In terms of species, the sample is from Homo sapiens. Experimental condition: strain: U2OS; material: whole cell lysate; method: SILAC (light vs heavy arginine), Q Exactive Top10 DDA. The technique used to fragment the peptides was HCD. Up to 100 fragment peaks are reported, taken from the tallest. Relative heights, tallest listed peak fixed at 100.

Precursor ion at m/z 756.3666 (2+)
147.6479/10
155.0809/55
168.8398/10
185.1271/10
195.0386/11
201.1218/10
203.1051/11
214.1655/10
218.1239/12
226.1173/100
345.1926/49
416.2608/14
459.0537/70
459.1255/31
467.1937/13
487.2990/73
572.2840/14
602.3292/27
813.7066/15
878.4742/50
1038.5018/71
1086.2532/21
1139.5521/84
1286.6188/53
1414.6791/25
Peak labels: 416.26 is y_4, 487.30 is y_5, 602.33 is y_6, 878.47 is y_8, 1038.50 is y_9, 1139.55 is y_10, 1286.62 is y_11, 1414.68 is y_13, 155.08 is b_2, 226.12 is b_3, 185.13 is internal LA
Suggested sequence: PGAFTC(cam)YLDAGLAR
Reliability: 99%
Lower-ranked matches: n/a
Monoisotopic mass: 1510.7238 Da
Mass error: -3.4 ppm
Protein match: Large ribosomal subunit protein uL18 (RPL5, P46777)
Protein positions: 139-152
Observed mass: 1510.719 Da
Order not fixed by the main ion series: Y7-L8, G11-R14